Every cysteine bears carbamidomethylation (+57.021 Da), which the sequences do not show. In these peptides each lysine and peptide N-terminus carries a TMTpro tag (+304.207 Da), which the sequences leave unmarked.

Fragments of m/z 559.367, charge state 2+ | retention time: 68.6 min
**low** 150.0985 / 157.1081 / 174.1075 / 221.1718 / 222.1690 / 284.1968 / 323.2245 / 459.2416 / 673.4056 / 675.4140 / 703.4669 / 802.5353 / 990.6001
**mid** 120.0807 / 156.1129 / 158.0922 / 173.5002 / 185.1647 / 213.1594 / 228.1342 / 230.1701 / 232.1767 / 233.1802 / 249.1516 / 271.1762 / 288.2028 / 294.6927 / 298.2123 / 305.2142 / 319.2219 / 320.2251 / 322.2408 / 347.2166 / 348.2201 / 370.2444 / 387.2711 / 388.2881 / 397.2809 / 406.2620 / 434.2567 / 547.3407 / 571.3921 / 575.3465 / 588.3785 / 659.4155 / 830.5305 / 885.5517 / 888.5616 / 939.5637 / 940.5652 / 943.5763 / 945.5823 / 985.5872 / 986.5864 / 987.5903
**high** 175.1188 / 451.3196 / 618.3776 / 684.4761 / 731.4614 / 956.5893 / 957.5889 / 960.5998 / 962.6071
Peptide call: ELALVIR
Match confidence: 0.98
Modifications: only the fixed ones
Molecular formula: C45[13C]7H93N11[15N]2O13
Intensity explained: 42%
Bond coverage: 6 of 6
Neutral mass: 1116.719 Da
Order not shown by the fragments: none
Explained peaks: y1 175.12 | b3 618.38 | b4 731.46 | y6 684.48 | b5 830.53 | y2-17 271.18 | b1 434.26 | b2 547.34 | whole tag 305.21 | y2 288.20 | y1-17 158.09 | y3-17 370.24 | y5 571.39 | internal-LALV 397.28 | y3 387.27 | internal-LAL 298.21 | a1 406.26 | internal-ALV 284.20 | a4 703.47 | y1-18 157.11 | a5 802.54

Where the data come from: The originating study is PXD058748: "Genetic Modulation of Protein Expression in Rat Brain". This one is from Rattus norvegicus. Recorded for this sample: material: whole brain. Digestion of the proteins employed trypsin. Acquisition details: instrument Orbitrap Fusion, fragmentation HCD.